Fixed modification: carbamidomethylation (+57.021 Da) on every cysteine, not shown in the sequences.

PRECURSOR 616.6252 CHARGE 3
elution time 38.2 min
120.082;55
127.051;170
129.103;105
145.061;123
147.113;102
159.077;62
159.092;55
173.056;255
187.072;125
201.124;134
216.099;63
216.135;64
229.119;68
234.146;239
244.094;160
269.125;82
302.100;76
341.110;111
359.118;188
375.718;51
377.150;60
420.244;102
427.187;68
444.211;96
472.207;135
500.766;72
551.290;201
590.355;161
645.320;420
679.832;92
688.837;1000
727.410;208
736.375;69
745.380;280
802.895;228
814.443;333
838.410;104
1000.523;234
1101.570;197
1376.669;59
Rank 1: GDADLSGMTWSHGLSVSK
How sure: confident
Alternatives: none found
Mods: none | Monoisotopic mass: 1846.8520 Da | Precursor mass error: +1.0 ppm | Share of listed intensity explained: 93% | Cleavages seen: 13 of 17 | Neutral mass: 1846.854 Da | Stretches of unproven order: G1-D2, G7-M8, G13-L14, S15-V16
Annotation: y1-H2O+ = 129.103 | a2+ = 145.061 | y1+ = 147.113 | internal-DA-CO = 159.077 | W immonium = 159.092 | b2+ = 173.056 | internal-DA = 187.072 | internal-LS = 201.124 | a3+ = 216.099 | y2-H2O+ = 216.135 | internal-DL = 229.119 | y2+ = 234.146 | b3+ = 244.094 | internal-DAD = 302.100 | b4-H2O+ = 341.110 | b4+ = 359.118 | internal-SGMT = 377.150 | y4+ = 420.244 | a5+ = 444.211 | b5+ = 472.207 | y9++ = 500.766 | y10++ = 551.290 | y6+ = 590.355 | y12++ = 645.320 | y13-H2O++ = 679.832 | y13++ = 688.837 | y7+ = 727.410 | y14-H2O++ = 736.375 | y14++ = 745.380 | y15++ = 802.895 | y8+ = 814.443 | y16++ = 838.410 | y9+ = 1000.523 | y10+ = 1101.570 | y13+ = 1376.669

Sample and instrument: Origin (species): Homo sapiens. Precursors were fragmented using HCD.